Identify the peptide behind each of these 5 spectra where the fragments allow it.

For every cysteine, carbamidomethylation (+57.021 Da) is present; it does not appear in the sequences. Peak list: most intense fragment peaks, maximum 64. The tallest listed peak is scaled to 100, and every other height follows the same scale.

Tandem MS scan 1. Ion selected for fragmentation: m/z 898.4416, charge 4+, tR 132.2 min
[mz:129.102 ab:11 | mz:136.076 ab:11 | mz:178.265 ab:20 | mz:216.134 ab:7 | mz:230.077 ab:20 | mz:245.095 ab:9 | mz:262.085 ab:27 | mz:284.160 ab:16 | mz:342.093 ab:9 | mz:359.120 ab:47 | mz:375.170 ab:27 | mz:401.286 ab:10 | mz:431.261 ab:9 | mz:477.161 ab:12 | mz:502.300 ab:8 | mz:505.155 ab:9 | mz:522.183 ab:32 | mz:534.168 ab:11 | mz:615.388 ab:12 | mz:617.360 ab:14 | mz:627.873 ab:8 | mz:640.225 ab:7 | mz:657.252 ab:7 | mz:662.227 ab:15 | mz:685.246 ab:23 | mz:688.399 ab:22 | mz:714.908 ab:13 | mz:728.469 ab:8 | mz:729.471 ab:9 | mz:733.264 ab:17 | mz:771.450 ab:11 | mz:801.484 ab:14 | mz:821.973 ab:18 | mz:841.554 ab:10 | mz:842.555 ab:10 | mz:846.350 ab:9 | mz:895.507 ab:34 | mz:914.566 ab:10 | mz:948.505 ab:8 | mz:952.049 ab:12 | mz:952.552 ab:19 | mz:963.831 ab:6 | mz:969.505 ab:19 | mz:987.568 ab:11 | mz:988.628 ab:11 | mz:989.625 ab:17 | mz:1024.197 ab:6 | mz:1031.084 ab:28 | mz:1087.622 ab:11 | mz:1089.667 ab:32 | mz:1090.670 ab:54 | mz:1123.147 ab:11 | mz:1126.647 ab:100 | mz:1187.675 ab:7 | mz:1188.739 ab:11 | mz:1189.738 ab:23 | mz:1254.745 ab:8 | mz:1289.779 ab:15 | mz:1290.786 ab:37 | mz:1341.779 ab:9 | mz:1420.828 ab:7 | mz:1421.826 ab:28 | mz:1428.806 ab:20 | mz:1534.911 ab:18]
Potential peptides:
  DNEYYPM[Oxidation]CEQALSALFTISSKPDILATDLIR (prob. 0.99)
Mass error: +1.5 ppm
Cleavages seen: 21 of 30
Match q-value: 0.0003
Protein match: Condensin complex subunit 1 (YCS4, Q06156)
Species: Saccharomyces cerevisiae
Observed mass: 3589.737 Da
Peak annotations:
mz,ion
401.286,y3
617.360,y5
688.399,y6
801.484,y7
914.566,y8
1126.647,y10
1254.745,y11
627.873,y11++
1341.779,y12
1428.806,y13
714.908,y13++
771.450,y14++
821.973,y15++
895.507,y16++
952.049,y17++
987.568,y18++
1031.084,y19++
1087.622,y20++
1123.147,y21++
969.505,y26+++
230.077,b2
359.120,b3
522.183,b4
685.246,b5
342.093,b3-NH3
505.155,b4-NH3
657.252,a5
216.134,internal-SK
245.095,internal-PM[Oxidation]
534.168,internal-PM[Oxidation]CE
662.227,internal-PM[Oxidation]CEQ
733.264,internal-PM[Oxidation]CEQA
136.076,imm Y
952.552,y17++ isotope

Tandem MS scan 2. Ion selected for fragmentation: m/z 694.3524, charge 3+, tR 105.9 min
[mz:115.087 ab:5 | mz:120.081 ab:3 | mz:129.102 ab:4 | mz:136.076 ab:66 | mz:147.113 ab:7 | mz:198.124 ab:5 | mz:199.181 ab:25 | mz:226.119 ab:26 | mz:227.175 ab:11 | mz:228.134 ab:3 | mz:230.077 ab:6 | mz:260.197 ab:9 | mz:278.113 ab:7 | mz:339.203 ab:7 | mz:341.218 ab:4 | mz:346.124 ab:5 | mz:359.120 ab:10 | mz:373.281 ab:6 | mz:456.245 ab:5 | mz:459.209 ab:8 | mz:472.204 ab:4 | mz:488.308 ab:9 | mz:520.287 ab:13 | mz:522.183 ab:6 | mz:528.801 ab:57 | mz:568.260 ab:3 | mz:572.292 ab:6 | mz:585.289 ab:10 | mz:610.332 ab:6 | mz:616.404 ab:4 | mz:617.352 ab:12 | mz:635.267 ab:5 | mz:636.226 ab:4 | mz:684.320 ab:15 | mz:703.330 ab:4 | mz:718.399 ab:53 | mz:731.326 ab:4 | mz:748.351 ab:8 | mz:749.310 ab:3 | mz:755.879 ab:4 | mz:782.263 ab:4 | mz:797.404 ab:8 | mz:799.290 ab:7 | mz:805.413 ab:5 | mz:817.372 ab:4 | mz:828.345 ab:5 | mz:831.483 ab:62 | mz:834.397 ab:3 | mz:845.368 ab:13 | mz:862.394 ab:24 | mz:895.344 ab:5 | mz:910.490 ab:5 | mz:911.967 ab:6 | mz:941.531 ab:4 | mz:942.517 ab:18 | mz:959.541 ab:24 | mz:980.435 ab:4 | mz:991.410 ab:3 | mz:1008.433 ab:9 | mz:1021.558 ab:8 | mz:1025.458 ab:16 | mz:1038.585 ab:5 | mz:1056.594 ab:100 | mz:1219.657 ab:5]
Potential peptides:
  LLNDEYNYPQLTEDILK (prob. 0.99)
Mass error: -0.5 ppm
Cleavages seen: 15 of 16
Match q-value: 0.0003
Protein match: Condensin complex subunit 1 (YCS4, Q06156)
Species: Saccharomyces cerevisiae
Observed mass: 2080.035 Da
Peak annotations:
mz,ion
147.113,y1
260.197,y2
373.281,y3
488.308,y4
617.352,y5
718.399,y6
831.483,y7
959.541,y8
1056.594,y9
528.801,y9++
1219.657,y10
610.332,y10++
227.175,b2
341.218,b3
456.245,b4
585.289,b5
748.351,b6
862.394,b7
1025.458,b8
129.102,y1-H2O
941.531,y8-H2O
942.517,y8-NH3
1038.585,y9-H2O
520.287,y9-NH3++
568.260,b5-NH3
731.326,b6-NH3
845.368,b7-NH3
1008.433,b8-NH3
199.181,a2
834.397,a7
198.124,internal-PQ-CO
226.119,internal-PQ
228.134,internal-LN
230.077,internal-ND
278.113,internal-YN
339.203,internal-PQL
346.124,internal-TED
359.120,internal-NDE
459.209,internal-LTED
472.204,internal-LNDE
522.183,internal-NDEY
684.320,internal-PQLTED
136.076,imm Y

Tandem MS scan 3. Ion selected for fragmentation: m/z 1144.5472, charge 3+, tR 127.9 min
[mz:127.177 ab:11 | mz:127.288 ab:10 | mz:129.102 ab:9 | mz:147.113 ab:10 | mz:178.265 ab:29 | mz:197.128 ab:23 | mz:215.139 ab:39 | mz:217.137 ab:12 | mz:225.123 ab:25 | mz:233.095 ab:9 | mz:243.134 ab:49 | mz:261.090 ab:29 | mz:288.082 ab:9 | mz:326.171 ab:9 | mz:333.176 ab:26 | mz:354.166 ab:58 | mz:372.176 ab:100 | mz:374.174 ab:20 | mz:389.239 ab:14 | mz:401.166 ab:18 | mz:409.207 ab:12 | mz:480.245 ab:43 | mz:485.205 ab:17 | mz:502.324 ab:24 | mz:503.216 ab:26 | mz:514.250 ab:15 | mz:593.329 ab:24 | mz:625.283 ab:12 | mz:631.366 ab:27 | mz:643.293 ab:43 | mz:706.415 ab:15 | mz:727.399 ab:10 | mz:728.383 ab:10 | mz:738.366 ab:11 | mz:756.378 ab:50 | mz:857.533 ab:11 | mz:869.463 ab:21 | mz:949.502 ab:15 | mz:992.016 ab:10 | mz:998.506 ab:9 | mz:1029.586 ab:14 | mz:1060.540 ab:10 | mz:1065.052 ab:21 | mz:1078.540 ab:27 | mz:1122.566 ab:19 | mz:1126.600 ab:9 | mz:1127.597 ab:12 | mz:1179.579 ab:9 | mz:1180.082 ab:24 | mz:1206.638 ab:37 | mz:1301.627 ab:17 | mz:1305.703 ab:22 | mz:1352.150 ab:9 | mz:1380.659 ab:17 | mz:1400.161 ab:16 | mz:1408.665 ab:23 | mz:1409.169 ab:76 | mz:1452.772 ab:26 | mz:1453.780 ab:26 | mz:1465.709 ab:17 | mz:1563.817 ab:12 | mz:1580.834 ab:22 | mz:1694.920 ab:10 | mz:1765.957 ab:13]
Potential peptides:
  ELEMIGGTNEDDFTDAIQFVKENELLFGEK (prob. 0.99)
Mass error: +2.1 ppm
Cleavages seen: 16 of 29
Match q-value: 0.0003
Protein match: Condensin complex subunit 1 (YCS4, Q06156)
Species: Saccharomyces cerevisiae
Observed mass: 3430.620 Da
Peak annotations:
mz,ion
147.113,y1
333.176,y3
480.245,y4
593.329,y5
706.415,y6
949.502,y8
1078.540,y9
1206.638,y10
1305.703,y11
1452.772,y12
1580.834,y13
1179.579,y20++
1408.665,y25++
243.134,b2
372.176,b3
503.216,b4
129.102,y1-H2O
1060.540,y9-H2O
1563.817,y13-NH3
1400.161,y25-NH3++
225.123,b2-H2O
354.166,b3-H2O
485.205,b4-H2O
215.139,a2
233.095,internal-EM-CO
261.090,internal-EM
374.174,internal-LEM
1180.082,y20++ isotope
1453.780,y12 isotope

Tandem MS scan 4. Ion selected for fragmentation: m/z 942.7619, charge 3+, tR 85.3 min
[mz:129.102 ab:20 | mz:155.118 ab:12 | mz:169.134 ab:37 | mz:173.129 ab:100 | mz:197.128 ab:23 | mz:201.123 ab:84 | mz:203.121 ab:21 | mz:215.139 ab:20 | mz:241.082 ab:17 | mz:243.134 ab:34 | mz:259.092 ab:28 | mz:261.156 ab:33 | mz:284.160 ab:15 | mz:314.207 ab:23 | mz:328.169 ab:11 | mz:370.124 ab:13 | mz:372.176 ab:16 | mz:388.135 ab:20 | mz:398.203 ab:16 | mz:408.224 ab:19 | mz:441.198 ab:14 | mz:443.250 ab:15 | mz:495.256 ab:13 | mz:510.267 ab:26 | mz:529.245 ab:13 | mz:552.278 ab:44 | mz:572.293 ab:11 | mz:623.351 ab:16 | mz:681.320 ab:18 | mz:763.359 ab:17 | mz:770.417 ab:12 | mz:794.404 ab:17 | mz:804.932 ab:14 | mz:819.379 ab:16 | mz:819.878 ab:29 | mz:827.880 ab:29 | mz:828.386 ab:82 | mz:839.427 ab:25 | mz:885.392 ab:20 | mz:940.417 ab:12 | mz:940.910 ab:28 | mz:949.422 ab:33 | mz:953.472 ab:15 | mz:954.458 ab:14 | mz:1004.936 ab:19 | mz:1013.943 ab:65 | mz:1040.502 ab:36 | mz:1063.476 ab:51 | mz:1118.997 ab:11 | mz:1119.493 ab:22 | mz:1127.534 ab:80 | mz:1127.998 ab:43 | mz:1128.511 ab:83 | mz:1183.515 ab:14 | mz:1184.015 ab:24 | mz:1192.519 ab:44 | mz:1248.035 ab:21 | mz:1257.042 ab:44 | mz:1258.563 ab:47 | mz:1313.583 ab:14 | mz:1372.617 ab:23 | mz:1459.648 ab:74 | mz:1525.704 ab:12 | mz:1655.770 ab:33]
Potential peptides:
  SLIEEEVEQDEGQCRTELEGSFNK (prob. 0.99)
Mass error: -0.8 ppm
Cleavages seen: 16 of 23
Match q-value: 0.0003
Protein match: Condensin complex subunit 1 (YCS4, Q06156)
Species: Saccharomyces cerevisiae
Observed mass: 2825.264 Da
Peak annotations:
mz,ion
261.156,y2
408.224,y3
495.256,y4
552.278,y5
681.320,y6
794.404,y7
1525.704,y13
763.359,y13++
827.880,y14++
885.392,y15++
949.422,y16++
1013.943,y17++
1063.476,y18++
1127.998,y19++
1192.519,y20++
1257.042,y21++
1313.583,y22++
201.123,b2
314.207,b3
443.250,b4
572.293,b5
129.102,y1-H2O
940.417,y16-H2O++
940.910,y16-NH3++
1004.936,y17-H2O++
1118.997,y19-H2O++
1119.493,y19-NH3++
1183.515,y20-H2O++
1184.015,y20-NH3++
1248.035,y21-H2O++
173.129,a2
215.139,internal-IE-CO
241.082,internal-EE-H2O
243.134,internal-IE
259.092,internal-EE
370.124,internal-EEE-H2O
372.176,internal-IEE
388.135,internal-EEE

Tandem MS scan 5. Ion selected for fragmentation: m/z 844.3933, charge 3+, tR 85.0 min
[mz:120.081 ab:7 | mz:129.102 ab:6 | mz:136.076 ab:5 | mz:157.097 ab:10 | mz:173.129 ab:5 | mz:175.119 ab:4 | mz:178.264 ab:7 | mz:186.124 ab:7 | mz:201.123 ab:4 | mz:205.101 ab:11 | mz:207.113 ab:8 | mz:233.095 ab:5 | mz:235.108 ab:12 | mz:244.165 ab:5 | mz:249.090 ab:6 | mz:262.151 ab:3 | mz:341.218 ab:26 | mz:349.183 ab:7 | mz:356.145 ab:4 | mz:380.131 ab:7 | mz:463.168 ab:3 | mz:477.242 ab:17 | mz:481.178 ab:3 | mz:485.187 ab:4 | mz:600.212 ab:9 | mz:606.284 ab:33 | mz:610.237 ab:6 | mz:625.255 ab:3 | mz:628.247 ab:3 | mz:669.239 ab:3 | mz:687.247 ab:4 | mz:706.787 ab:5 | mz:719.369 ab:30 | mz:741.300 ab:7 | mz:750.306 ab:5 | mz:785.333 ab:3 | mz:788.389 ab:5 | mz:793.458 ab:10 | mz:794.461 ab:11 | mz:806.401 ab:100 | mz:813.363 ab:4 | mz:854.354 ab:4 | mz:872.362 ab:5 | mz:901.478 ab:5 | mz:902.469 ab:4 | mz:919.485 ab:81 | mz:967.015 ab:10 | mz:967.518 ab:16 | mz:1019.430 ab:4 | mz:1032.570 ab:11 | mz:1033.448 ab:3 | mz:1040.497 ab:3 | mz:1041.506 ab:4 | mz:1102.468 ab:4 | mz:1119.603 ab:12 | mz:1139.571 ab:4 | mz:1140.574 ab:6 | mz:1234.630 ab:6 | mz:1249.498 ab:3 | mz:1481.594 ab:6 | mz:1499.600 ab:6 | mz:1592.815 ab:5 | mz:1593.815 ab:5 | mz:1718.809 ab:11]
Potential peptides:
  TMM[Oxidation]TFGKPEEEDSILSLEQSSR (prob. 0.60)
  TM[Oxidation]MTFGKPEEEDSILSLEQSSR (prob. 0.40)
Protein match: Condensin complex subunit 1 (YCS4, Q06156)
Species: Saccharomyces cerevisiae
Observed mass: 2530.158 Da
Peak annotations, taking the likeliest candidate:
mz,ion
175.119,y1
262.151,y2
349.183,y3
477.242,y4
606.284,y5
719.369,y6
806.401,y7
919.485,y8
1032.570,y9
1119.603,y10
1234.630,y11
1718.809,y15
233.095,b2
380.131,b3
481.178,b4
628.247,b5
813.363,b7
706.787,b12++
1499.600,b13
750.306,b13++
788.389,y7-H2O
901.478,y8-H2O
463.168,b4-H2O
610.237,b5-H2O
1481.594,b13-H2O
741.300,b13-H2O++
205.101,a2
173.129,internal-SI-CO
186.124,internal-GK
201.123,internal-SI
249.090,internal-M[Oxidation]T
356.145,internal-PEE
485.187,internal-PEEE
600.212,internal-PEEED
687.247,internal-PEEEDS
120.081,imm F

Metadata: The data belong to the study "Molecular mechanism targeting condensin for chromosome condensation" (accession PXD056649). Species of origin: Saccharomyces cerevisiae. Crosslinking mass spectrometry of recombinant budding yeast proteins to map how the shugoshin Sgo1 binds the condensin subunit Ycg1. Full-length Sgo1 with the condensin holo-complex, and an Sgo1 fragment (350-590) with a Ycg1-Brn1 subcomplex, were crosslinked with BS3 or EDC and the crosslinked bands were digested and analysed. Experimental condition: material: recombinant full-length Sgo1 with condensin holo-complex; treatment: BS3 crosslinking; extract: gel band, GluC then trypsin digest. Digestion enzyme: trypsin. Spectra were acquired on Orbitrap Fusion Lumos.